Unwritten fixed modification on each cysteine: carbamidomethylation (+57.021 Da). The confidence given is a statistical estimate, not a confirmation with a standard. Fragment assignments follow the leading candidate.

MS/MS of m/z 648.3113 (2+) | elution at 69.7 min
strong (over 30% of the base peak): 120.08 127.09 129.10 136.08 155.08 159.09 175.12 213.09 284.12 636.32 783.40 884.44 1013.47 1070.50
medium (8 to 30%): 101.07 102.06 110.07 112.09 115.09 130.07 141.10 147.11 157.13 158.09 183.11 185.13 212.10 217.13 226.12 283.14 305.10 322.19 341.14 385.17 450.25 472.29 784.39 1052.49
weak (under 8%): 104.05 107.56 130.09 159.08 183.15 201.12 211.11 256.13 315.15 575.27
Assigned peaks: y1 +R = 175.12 | y2 +F = 322.19 | y3 +Q = 450.25 | y4 +W = 636.32 | y5 +F = 783.40 | y6 +T = 884.44 | y7 +E = 1013.47 | y8 +G = 1070.50 | b3 +AGP = 226.12 | b4 +G = 283.14 | y1-NH3 = 158.09 | y8-H2O = 1052.49 | a2 = 101.07 | internal-GP-CO = 127.09 | internal-GP = 155.08 | internal-GPG = 212.10 | internal-PGE = 284.12 | internal-WQ = 315.15 | internal-PGET = 385.17 | imm E = 102.06 | imm R-NH3 = 112.09 | imm F = 120.08 | imm W = 159.09
Top candidate: AGPGETFWQFR
Assignment confidence: 0.99
Mods: none
Formula: C61H82N16O16
Monoisotopic mass: 1294.6095 Da
Precursor mass error: -1.1 ppm
Explained intensity: 68%
Bonds covered: 8 of 10
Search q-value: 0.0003

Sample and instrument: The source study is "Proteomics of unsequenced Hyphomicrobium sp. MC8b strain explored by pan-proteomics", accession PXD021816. Sample: Hyphomicrobium sp. MC8b. Recorded for this sample: strain: MC8b; material: cells; medium: mineral minimal medium; time: exponential phase; genome: PRJEB40967. The digesting enzyme was trypsin. Instrument = Q Exactive HF.